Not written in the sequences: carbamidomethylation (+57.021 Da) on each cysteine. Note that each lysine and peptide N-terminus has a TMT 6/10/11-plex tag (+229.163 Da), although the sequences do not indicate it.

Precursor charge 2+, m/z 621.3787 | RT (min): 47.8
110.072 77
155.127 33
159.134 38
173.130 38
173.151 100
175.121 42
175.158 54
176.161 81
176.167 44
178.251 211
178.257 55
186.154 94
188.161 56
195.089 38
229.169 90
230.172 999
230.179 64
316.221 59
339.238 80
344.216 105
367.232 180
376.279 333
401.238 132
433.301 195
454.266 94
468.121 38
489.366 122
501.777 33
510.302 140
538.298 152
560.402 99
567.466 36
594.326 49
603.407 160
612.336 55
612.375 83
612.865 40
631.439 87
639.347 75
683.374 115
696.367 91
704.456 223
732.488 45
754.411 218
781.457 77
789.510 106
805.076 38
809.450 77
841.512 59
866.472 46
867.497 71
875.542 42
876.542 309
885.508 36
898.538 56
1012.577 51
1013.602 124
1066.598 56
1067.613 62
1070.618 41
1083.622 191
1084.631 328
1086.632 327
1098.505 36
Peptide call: NGHTGIGK
ID confidence: high
Close rivals: none found
Calculated mass: 1240.7294 Da; Backbone bonds with an ion: 7 of 7; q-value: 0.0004; From protein: Endoribonuclease YoeB (Dhaf_2605, B8FVC3); Position in protein: 37-44; Species: Desulfitobacterium hafniense; Observed mass: 1240.743 Da; Residues whose order the peaks leave open: none
Peak identities: 376.279 = y1 | 433.301 = y2 | 603.407 = y4 | 704.456 = y5 | 841.512 = y6 | 898.538 = y7 | 344.216 = b1 | 401.238 = b2 | 538.298 = b3 | 639.347 = b4 | 696.367 = b5 | 809.450 = b6 | 866.472 = b7 | 316.221 = a1 | 510.302 = a3 | 781.457 = a6 | 612.375 = precursor-H2O++ | 612.865 = precursor-NH3++ | 110.072 = imm H | 230.172 = intact tag
Probably mixed in: HSGTAAIK/2 at m/z 621.89, with 454.266 = b2 | 489.366 = y2 | 560.402 = y3 | 612.336 = b4 | 631.439 = y4 | 683.374 = b5 | 732.488 = y5 | 754.411 = b6 | 789.510 = y6 | 867.497 = b7 | 876.542 = y7

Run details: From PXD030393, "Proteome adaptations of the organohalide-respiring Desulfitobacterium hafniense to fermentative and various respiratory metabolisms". Organism(s): Desulfitobacterium hafniense DCB-2. Protein digestion was performed with trypsin. MS/MS on Orbitrap Fusion Lumos, fragmentation by HCD.